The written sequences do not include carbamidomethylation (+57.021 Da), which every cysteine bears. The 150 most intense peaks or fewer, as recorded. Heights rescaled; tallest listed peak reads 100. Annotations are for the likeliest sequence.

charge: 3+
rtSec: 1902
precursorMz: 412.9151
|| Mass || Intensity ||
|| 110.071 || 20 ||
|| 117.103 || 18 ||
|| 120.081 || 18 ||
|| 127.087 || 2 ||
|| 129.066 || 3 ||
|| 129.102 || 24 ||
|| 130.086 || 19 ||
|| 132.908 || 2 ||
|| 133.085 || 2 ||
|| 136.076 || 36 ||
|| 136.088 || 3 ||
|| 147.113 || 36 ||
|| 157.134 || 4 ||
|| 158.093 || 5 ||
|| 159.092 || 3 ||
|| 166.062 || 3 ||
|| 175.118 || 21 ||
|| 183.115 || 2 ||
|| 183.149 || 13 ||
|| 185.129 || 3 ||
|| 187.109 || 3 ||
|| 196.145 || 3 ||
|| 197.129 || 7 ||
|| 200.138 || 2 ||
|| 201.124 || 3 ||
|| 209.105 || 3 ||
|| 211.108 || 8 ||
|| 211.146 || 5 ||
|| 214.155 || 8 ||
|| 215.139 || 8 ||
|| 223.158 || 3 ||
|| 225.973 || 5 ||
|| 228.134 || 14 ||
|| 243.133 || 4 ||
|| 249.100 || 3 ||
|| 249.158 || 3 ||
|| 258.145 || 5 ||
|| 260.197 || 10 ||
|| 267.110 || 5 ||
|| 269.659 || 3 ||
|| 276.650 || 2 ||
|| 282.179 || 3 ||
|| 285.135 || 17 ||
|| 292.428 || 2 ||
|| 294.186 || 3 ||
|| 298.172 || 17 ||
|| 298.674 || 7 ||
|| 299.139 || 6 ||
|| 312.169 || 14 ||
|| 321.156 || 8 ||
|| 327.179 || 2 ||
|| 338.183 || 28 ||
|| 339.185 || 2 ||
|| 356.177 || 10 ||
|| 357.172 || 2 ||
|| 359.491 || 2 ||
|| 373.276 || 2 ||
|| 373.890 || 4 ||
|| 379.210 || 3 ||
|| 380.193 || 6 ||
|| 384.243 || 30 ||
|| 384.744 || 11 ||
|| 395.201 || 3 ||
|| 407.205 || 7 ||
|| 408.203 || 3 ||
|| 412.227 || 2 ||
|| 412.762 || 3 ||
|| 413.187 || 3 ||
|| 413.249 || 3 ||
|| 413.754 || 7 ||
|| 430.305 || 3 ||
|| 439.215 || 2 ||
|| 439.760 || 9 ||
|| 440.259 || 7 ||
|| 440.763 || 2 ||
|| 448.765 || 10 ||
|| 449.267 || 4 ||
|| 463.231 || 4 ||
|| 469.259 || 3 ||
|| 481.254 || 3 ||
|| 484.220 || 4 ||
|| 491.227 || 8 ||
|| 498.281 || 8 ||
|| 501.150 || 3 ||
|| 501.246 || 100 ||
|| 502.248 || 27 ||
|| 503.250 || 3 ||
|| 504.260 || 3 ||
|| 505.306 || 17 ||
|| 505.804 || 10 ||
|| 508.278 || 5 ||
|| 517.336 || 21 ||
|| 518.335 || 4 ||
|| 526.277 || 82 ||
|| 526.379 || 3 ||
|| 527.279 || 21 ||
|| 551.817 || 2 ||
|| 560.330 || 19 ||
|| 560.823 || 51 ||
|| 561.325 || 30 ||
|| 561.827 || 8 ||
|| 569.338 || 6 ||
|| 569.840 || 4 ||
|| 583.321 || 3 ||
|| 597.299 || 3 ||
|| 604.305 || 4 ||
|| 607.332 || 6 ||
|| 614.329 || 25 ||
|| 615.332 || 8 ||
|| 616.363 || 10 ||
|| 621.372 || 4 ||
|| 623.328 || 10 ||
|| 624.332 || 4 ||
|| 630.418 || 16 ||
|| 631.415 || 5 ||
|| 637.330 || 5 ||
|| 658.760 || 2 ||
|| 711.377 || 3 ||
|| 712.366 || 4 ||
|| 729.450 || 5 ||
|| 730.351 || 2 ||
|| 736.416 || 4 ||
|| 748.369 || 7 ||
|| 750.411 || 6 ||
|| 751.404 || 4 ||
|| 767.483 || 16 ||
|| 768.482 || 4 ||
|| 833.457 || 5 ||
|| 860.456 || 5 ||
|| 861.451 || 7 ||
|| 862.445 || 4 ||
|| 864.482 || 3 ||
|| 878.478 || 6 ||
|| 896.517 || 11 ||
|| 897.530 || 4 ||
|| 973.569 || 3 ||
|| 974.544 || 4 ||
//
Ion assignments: 110.071 (Imm-H); 129.102 (y1-H2O); 130.086 (y1-NH3); 147.113 (y1); 200.138 (a2); 211.108 (b2-NH3); 228.134 (b2); 258.145 (int(ISG)); 260.197 (y2); 338.183 (int(HIS)); 339.185 (int(HIS) iso1); 380.193 (int(IEH)); 384.243 (y7++); 384.744 (y7++ iso1); 395.201 (int(HISG)); 430.305 (y4); 439.760 (y8-H2O++); 440.259 (y8-H2O++ iso1); 440.763 (y8-H2O++ iso2); 448.765 (y8++); 449.267 (y8++ iso1); 505.306 (y9++); 505.804 (y9++ iso1); 517.336 (y5); 518.335 (y5 iso1); 560.330 (y10-H2O++); 560.823 (y10-NH3++); 561.325 (y10-NH3++ iso1); 561.827 (y10-NH3++ iso2); 569.338 (y10++); 569.840 (y10++ iso1); 630.418 (y6); 767.483 (y7); 768.482 (y7 iso1); 896.517 (y8)
Plausible peptides: {"VQIEHISGLIK": "very strong, 99%"}
Modifications: none; Chemical formula: C56H97N15O16; Mass error: -0.2 ppm; Explained intensity: 38%; Bond coverage: 9 of 10; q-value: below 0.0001; Precursor neutral mass: 1235.723 Da; Order taken from the database: G8-L9

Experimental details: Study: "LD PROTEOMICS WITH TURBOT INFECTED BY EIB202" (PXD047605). The sample under study is from Scophthalmus maximus. Conditions of this sample: material: liver lipid droplets; time: 48 hours post-injection; treatment: PBS injection (control). The peptides result from digestion with trypsin. Acquisition: HCD on Q Exactive HF.